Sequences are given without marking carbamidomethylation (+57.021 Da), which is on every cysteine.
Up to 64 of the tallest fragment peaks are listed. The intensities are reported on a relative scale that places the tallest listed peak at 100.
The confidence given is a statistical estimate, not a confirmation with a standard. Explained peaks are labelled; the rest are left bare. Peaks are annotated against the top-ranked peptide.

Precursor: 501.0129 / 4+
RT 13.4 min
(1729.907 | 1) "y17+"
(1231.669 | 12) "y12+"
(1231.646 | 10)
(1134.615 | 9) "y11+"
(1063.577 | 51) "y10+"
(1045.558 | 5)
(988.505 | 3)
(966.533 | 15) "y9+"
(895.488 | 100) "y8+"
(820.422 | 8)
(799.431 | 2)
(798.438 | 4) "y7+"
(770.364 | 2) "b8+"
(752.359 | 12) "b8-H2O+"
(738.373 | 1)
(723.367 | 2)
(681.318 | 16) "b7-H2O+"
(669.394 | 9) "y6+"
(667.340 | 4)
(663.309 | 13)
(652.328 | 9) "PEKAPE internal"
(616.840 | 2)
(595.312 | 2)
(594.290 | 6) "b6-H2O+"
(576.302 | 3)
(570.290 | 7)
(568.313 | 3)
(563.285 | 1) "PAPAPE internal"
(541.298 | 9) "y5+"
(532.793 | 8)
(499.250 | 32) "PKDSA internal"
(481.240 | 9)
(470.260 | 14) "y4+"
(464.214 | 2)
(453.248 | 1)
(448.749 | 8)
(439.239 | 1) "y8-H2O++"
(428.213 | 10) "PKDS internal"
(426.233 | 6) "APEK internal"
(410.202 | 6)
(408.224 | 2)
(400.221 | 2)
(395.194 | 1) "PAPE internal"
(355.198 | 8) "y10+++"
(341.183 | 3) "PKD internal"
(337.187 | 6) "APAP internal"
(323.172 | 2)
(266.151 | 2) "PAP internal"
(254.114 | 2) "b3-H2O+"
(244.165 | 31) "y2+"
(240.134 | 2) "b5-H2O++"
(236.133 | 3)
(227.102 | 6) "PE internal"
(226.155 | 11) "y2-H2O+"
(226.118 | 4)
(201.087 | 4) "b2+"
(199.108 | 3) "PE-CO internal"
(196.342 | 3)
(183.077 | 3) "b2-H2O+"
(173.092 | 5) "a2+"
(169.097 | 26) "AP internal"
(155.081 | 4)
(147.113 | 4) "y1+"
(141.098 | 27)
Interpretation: EAAPKDSAPAPAPEKAPEPK (confidence 99%)
Modified residues: none | Elemental formula: C88H141N23O30 | Mass error: +0.5 ppm | Bonds covered: 13 of 19 | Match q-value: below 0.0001 | From protein: dihydrolipoyllysine-residue succinyltransferase (SMACR_08326, A0A8S8ZL88) | Protein's organism: Sordaria macrospora | Order not shown by the fragments: E1-A2, P4-A8, P17-E18

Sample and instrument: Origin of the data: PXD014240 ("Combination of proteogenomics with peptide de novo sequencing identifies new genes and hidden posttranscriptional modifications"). Species of origin: Sordaria macrospora. The sample: strain: R19027 (wild type); genotype: wild type; genome: PRJNA391581; material: mycelium; time: 7 days; medium: BMM liquid medium; method: trypsin digestion, pH 8. Protease: trypsin.